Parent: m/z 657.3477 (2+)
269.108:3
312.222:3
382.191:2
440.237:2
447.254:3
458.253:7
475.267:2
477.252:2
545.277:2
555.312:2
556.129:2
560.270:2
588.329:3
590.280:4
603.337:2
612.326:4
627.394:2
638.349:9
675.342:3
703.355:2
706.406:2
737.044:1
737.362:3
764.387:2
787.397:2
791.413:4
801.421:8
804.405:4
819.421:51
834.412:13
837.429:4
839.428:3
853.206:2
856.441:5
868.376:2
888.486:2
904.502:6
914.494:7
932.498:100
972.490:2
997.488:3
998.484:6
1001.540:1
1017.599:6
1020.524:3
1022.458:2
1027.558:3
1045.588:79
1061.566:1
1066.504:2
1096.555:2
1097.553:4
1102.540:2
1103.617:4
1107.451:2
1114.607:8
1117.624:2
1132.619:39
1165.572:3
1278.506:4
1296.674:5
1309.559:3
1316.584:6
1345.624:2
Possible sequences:
1. KTLDPTYILSY [very strong, 99%]
Modifications: none
Share of listed intensity explained: 71%
Bonds covered: 6 of 10
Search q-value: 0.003
Species: Homo sapiens
Measured neutral mass: 1312.681 Da
Labelled peaks:
mz,ion
269.108,y2
382.191,y3
458.253,b4
555.312,b5
588.329,int. PTYIL
638.349,b6-H2O
801.421,b7-H2O
819.421,b7
856.441,y7
904.502,a8
914.494,b8-H2O
932.498,b8
1017.599,a9
1045.588,b9
1114.607,b10-H2O
1132.619,b10

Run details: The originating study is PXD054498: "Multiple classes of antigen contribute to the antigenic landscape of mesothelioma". The sample is from Homo sapiens. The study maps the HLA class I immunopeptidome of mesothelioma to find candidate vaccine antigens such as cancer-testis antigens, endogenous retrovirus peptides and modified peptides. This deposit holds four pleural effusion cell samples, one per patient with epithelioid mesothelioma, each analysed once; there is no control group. Sample details: material: pleural effusion cells; clinical group: epithelioid malignant pleural mesothelioma; extract: HLA class I peptides (W6/32 immunoprecipitation). Protease digestion: not performed. Data were collected on Bruker Daltonics timsTOF series.